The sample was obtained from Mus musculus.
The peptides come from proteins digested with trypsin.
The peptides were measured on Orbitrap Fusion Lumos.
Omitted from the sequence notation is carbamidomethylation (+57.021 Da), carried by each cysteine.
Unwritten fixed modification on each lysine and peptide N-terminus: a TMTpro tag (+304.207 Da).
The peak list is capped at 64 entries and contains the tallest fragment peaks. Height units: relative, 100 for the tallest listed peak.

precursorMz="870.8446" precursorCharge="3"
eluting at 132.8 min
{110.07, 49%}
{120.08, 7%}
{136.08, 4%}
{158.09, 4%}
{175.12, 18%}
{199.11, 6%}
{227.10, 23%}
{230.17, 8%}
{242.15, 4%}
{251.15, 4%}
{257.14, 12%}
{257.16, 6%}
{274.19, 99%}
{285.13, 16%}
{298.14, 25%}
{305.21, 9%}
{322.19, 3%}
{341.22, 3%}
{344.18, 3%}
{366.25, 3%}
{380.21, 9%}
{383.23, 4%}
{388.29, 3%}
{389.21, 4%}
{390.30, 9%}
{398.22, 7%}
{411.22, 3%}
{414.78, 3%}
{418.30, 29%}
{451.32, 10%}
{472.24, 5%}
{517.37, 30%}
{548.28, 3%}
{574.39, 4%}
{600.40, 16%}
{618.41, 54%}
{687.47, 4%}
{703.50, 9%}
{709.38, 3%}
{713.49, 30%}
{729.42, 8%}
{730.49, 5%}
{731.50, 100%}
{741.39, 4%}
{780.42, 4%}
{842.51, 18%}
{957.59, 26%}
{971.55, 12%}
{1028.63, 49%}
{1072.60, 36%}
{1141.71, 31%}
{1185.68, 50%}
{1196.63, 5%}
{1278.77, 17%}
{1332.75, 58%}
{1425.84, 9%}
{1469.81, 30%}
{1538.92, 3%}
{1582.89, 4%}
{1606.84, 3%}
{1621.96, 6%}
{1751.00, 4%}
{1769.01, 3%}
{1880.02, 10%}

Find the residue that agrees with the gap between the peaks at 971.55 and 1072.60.
Difference 101.05, in line with threonine (T) (residue mass 101.05).

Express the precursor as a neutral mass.
2609.512 Da, the result of (m/z minus 1.00728) times 3.

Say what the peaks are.
175.12 -> y(1), 274.19 -> y(2), 389.21 -> y(3), 729.42 -> y(6), 842.51 -> y(7), 971.55 -> y(8), 1072.60 -> y(9), 1185.68 -> y(10), 1332.75 -> y(11), 1469.81 -> y(12), 1582.89 -> y(13), 1880.02 -> y(16), 418.30 -> b(1), 517.37 -> b(2), 618.41 -> b(3), 731.50 -> b(4), 957.59 -> b(6), 1028.63 -> b(7), 1141.71 -> b(8), 1278.77 -> b(9), 1425.84 -> b(10), 1538.92 -> b(11), 1769.01 -> b(13), 158.09 -> y(1)-17, 257.16 -> y(2)-17, 600.40 -> b(3)-18, 713.49 -> b(4)-18, 1621.96 -> b(12)-18, 1751.00 -> b(13)-18, 390.30 -> a(1), 703.50 -> a(4), 199.11 -> int. PE-28, 227.10 -> int. PE, 242.15 -> int. IQ, 251.15 -> int. IH, 257.14 -> int. HF-28, 285.13 -> int. HF, 298.14 -> int. PEA, 322.19 -> int. AIH, 341.22 -> int. IQV, 344.18 -> int. LTE, 398.22 -> int. IHF, 411.22 -> int. LPEA, 472.24 -> int. TEIQ, 548.28 -> int. PEAIH, 110.07 -> imm. H, 120.08 -> imm. F, 305.21 -> intact tag

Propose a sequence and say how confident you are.
LVTLPEAIHFLTEIQVLDVR
Confidence: 99%

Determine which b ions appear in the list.
b1, b2, b3, b4, b6, b7, b8, b9, b10, b11 and b13.

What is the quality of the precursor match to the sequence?
Taking 870.8445 as the calculated m/z, the error equals +0.1 ppm.

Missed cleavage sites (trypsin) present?
Missed cleavages: none.